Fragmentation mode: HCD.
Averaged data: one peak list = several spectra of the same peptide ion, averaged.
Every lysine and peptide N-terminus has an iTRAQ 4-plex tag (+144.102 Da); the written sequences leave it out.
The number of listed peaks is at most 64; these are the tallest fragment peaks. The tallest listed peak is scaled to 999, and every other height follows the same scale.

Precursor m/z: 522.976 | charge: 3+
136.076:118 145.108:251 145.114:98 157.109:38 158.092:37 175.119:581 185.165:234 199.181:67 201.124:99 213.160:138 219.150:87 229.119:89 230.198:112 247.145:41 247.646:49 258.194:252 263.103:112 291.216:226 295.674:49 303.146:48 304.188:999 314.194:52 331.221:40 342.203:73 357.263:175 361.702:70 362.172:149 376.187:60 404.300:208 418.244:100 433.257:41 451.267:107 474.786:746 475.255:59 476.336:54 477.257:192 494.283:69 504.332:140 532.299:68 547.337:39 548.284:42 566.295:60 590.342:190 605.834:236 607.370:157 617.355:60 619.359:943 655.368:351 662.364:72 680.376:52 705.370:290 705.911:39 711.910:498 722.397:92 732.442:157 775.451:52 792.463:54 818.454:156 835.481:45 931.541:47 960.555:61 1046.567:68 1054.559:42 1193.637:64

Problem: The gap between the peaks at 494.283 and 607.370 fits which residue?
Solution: The interval measures 113.087 and matches leucine or isoleucine (L/I), residue mass 113.084.

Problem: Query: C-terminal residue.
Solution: Arginine, i.e. R.

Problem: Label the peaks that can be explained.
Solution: y(1) 175.119, y(2) 331.221, y(3) 494.283, y(3)²⁺ 247.646, y(4) 607.370, y(4)²⁺ 304.188, y(5) 722.397, y(5)²⁺ 361.702, y(6) 835.481, y(6)²⁺ 418.244, y(7)²⁺ 474.786, y(8)²⁺ 532.299, y(9)²⁺ 605.834, y(10)²⁺ 655.368, b(1) 258.194, b(2) 357.263, b(3) 504.332, b(4) 619.359, b(5) 732.442, b(7) 960.555, y(1)-H2O 157.109, y(1)-NH3 158.092, y(2)-NH3 314.194, y(3)-NH3 477.257, y(4)-NH3 590.342, y(4)-NH3²⁺ 295.674, y(5)-NH3 705.370, y(6)-NH3 818.454, y(7)-NH3 931.541, y(8)-NH3 1046.567, y(9)-NH3 1193.637, a(1) 230.198, a(3) 476.336, int. DI-CO 201.124, int. VF-CO 219.150, int. DI 229.119, int. VF 247.145, int. FD 263.103, int. DIL 342.203, int. VFD 362.172, int. FDI 376.187, int. LYR 433.257, int. VFDI 475.255, int. DLYR 548.284, immonium Y 136.076, cleaved tag 145.108

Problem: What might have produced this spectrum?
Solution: LVFDILDLYRR
P(correct): 99%
Runners-up: nothing close

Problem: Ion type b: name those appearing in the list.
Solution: b1, b2, b3, b4, b5 and b7.

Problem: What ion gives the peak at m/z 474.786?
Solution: Peak at m/z 474.786, assigned y(7)²⁺: the last 7 residues (ILDLYRR), charge 2+.

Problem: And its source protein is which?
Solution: Proline--tRNA ligase (proRS, Q8I5R7), residues 423 to 433.